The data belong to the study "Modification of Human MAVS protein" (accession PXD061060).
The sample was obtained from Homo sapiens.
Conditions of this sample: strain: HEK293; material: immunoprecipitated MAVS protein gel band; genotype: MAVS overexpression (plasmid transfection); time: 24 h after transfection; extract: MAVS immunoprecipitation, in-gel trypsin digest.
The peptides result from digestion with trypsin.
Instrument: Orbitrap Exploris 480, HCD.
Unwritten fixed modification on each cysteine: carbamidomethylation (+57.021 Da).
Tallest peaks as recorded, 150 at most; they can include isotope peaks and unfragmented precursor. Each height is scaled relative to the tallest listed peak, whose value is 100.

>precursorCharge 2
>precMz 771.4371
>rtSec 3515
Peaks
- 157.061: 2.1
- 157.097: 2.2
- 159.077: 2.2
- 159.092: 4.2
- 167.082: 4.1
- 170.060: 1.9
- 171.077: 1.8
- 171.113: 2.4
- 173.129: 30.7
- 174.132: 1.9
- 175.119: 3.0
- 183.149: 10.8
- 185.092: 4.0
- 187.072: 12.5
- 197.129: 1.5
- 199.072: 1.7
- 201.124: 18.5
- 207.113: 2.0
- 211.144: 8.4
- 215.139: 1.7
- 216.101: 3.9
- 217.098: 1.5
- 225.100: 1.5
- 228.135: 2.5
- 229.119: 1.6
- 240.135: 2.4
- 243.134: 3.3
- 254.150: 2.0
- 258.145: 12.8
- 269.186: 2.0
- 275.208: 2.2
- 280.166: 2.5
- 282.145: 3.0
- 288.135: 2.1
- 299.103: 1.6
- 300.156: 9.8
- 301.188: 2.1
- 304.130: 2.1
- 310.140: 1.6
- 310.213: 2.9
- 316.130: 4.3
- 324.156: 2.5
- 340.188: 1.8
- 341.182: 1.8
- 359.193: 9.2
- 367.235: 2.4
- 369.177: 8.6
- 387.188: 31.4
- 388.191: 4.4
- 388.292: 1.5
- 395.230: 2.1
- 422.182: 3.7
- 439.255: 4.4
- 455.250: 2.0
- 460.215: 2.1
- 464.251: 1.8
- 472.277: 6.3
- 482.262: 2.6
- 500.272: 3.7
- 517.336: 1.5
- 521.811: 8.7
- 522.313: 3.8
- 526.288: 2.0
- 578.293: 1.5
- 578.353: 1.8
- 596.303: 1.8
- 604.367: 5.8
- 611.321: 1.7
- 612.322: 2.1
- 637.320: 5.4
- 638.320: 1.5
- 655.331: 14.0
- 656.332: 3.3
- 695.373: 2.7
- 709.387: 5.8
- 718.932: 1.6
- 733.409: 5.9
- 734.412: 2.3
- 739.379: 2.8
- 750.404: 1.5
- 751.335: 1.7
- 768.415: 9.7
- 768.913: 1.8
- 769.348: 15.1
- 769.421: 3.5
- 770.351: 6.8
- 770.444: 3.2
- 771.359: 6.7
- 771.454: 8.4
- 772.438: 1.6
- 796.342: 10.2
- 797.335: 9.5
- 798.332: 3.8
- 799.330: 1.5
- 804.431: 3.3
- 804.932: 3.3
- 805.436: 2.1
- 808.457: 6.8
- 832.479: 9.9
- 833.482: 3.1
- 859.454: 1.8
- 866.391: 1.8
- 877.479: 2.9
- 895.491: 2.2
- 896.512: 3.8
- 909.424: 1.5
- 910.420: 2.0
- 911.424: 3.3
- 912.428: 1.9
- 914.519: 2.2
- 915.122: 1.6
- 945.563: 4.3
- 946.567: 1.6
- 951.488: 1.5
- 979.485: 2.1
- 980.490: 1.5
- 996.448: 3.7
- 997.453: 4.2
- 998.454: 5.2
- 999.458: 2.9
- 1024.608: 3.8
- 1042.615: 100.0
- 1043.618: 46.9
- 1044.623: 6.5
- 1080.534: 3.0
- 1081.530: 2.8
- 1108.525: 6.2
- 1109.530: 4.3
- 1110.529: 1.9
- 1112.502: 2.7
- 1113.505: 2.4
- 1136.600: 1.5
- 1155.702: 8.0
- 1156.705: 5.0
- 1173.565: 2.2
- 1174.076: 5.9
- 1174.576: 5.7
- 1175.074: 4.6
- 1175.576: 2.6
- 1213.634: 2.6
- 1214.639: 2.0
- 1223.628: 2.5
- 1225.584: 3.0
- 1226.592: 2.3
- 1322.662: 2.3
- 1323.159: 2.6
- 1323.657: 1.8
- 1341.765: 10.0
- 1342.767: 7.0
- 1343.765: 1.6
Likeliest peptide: SLGEIPIVESEIKK
Conf.: 90%
Next best: -
Theoretical neutral mass: 1540.8712 Da | Precursor mass error: -7.5 ppm | Explained intensity: 59% | Bond coverage: 11 of 13 | Protein: Coatomer subunit beta (COPB1, P53618)
Explained peaks:
m/z 159.077: internal GE-CO
m/z 171.113: internal LG
m/z 173.129: a2
m/z 174.132: a2 13C
m/z 183.149: internal IP-CO
m/z 187.072: internal GE
m/z 201.124: b2
m/z 211.144: internal IP
m/z 215.139: internal EI-CO
m/z 229.119: internal VE
m/z 240.135: b3-H2O
m/z 243.134: internal EI
m/z 258.145: b3
m/z 275.208: y2
m/z 282.145: internal LGE-H2O
m/z 300.156: internal LGE
m/z 310.213: internal PIV
m/z 340.188: internal EIP
m/z 359.193: a4
m/z 369.177: b4-H2O
m/z 387.188: b4
m/z 388.191: b4 13C
m/z 388.292: y3
m/z 439.255: internal PIVE
m/z 472.277: a5
m/z 482.262: b5-H2O
m/z 500.272: b5
m/z 517.336: y4
m/z 521.811: y9²⁺
m/z 522.313: y9²⁺ 13C
m/z 526.288: internal PIVES
m/z 578.353: y10²⁺
m/z 604.367: y5
m/z 655.331: internal PIVESE
m/z 656.332: internal PIVESE 13C
m/z 733.409: y6
m/z 734.412: y6 13C
m/z 832.479: y7
m/z 833.482: y7 13C
m/z 945.563: y8
m/z 946.567: y8 13C
m/z 1024.608: y9-H2O
m/z 1042.615: y9
m/z 1043.618: y9 13C
m/z 1044.623: y9 13C2
m/z 1155.702: y10
m/z 1156.705: y10 13C
m/z 1341.765: y12
m/z 1342.767: y12 13C
m/z 1343.765: y12 13C2